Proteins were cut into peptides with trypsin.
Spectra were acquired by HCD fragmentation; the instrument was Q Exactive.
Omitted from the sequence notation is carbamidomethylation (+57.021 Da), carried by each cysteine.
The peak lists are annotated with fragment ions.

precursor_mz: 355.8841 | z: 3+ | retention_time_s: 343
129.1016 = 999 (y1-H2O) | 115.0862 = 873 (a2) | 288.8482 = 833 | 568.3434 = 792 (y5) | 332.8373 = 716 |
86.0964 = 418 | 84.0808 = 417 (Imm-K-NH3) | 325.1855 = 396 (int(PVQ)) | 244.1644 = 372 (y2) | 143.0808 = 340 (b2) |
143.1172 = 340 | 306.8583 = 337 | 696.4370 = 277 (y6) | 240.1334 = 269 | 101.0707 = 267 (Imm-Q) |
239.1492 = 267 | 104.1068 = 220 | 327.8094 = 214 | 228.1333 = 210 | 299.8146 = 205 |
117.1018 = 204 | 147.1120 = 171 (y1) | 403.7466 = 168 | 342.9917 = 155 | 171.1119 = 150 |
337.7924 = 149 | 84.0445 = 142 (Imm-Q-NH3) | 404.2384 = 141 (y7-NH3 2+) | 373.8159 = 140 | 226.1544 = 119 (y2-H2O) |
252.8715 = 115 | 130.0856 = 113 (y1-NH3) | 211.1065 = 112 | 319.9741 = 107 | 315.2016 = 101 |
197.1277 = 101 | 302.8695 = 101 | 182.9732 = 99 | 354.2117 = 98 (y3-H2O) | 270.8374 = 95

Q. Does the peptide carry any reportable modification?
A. Modifications to report: none.

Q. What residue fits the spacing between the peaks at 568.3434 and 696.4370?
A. Taking the difference yields 128.0936, in agreement with lysine (K), residue mass 128.0950.

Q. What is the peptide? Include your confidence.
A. AAVQKPVQPK [very high, 99%]

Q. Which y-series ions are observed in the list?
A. y1, y2, y5 and y6.